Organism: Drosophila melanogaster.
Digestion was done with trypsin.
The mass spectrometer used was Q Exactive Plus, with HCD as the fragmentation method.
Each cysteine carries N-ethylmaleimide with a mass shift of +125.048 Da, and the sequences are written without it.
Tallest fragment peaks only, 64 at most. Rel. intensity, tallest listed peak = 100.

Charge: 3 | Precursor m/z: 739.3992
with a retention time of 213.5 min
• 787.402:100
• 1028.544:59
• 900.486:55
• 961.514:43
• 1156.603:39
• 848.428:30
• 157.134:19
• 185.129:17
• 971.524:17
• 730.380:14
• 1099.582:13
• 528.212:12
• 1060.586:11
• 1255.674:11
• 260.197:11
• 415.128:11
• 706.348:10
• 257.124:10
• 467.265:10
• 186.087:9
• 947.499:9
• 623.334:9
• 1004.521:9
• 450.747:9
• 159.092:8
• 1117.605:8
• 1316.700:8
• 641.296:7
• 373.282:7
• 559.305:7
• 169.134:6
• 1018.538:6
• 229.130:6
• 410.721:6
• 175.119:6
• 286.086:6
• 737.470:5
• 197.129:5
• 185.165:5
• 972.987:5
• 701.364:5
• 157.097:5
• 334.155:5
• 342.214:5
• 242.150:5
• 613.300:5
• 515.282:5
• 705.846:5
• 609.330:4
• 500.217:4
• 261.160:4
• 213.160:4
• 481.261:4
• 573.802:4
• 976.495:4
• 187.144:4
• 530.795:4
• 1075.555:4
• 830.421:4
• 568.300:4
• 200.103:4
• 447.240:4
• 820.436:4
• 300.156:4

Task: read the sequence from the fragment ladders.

Precursor: m/z 739.3992; charge: 3+; neutral mass: 2215.176 Da.

y ladder (C-terminus first), start = water + proton (19.018):
y2 260.197: +241.179 = a gap that could be K + L/I
y3 373.282: +113.085 = L/I
y5 730.380: +357.098 = a gap that could be C(+125.05) + E
y6 787.402: +57.022 = G
y7 900.486: +113.084 = L/I
y8 971.524: +71.038 = A
y9 1028.544: +57.020 = G
y10 1099.582: +71.038 = A
y11 1156.603: +57.021 = G
y12 1255.674: +99.071 = V
Intact peptide (MH+) less the final y ion: 960.51 = an unresolved gap

b series (read from the N-terminus; start 1.007, a proton):
b2 185.129: +184.122 = a gap that could be A + L/I
b3 300.156: +115.027 = D
b5 515.282: +215.126 = a gap that could be K + S
b6 701.364: +186.082 = W
b7 848.428: +147.064 = F
b8 961.514: +113.086 = L/I
b9 1060.586: +99.072 = V
b10 1117.605: +57.019 = G
b 1316.700: +199.095 = a gap that could be A + Q

Putting the steps together: [gap 184.122]D[gap 215.126]WFLVGAGALG[gap 357.098]L[gap 241.179]. This is not a full sequence. L = Leu or Ile.

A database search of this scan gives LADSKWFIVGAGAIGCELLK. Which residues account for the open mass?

- LA: calculated 184.121, observed 184.122
- SK: calculated 215.127, observed 215.126
- C[Nethylmaleimide]E: calculated 357.099, observed 357.098
- LK: calculated 241.179, observed 241.179
Whole peptide: calculated 2215.171 Da, measured 2215.176.

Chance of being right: 99%
Assigned peaks: VG internal = 157.097; a2 = 157.134; imm(W) = 159.092; b2 = 185.129; IV-CO internal = 185.165; GAG internal = 186.087; y3++ = 187.144; AGA internal = 200.103; IV internal = 213.160; GAI internal = 242.150; GAGA internal = 257.124; y2 = 260.197; FI internal = 261.160; GC internal = 286.086; b3 = 300.156; WF internal = 334.155; y3 = 373.282; GCE internal = 415.128; WFI internal = 447.240; y7++ = 450.747; b8++ = 481.261; b5 = 515.282; IGCE internal = 528.212; b9++ = 530.795; b10++ = 559.305; b12++ = 623.334; b6 = 701.364; y5 = 730.380; y6 = 787.402; a7 = 820.436; b7-H2O = 830.421; b7 = 848.428; y7 = 900.486; b8 = 961.514; y8 = 971.524; y9 = 1028.544; b9 = 1060.586; y10 = 1099.582; b10 = 1117.605; y11 = 1156.603; y12 = 1255.674; b13 = 1316.700